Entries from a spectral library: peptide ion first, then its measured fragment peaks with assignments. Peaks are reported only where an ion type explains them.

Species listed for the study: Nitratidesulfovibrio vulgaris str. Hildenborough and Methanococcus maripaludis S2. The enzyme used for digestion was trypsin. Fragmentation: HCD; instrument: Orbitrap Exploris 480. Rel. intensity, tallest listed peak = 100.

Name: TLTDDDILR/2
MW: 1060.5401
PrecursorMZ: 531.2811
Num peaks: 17
175.120 7 y1
187.145 83 a2
215.140 18 b2
217.083 1 internal-TD
288.204 3 y2
316.187 1 b3
401.289 7 y3
447.136 2 internal-TDDD
471.750 3 y8-H2O^2+
516.315 9 y4
522.274 5 precursor-H2O^2+
631.344 18 y5
746.370 21 y6
829.407 2 y7-H2O
847.419 100 y7
942.496 2 y8-H2O
960.499 3 y8
Confidence in the match: near certain

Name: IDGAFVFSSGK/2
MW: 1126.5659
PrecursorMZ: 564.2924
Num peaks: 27
120.081 14 imm F
129.103 8 y1-H2O
173.057 4 internal-DG
186.124 3 y2-H2O
201.124 35 a2
204.135 7 y2
219.150 4 internal-FV-CO
229.119 37 b2
244.094 15 internal-DGA
247.144 6 internal-FV
276.135 8 internal-GAF
286.140 38 b3
291.167 19 y3
329.183 10 a4
339.168 5 b4-H2O
357.177 7 b4
375.205 8 internal-GAFV
378.199 40 y4
391.162 14 internal-DGAF
507.259 5 y5-H2O
525.267 67 y5
624.338 45 y6
771.405 71 y7
842.445 13 y8
899.464 88 y9
996.480 10 y10-H2O
1014.491 100 y10
Confidence in the match: near certain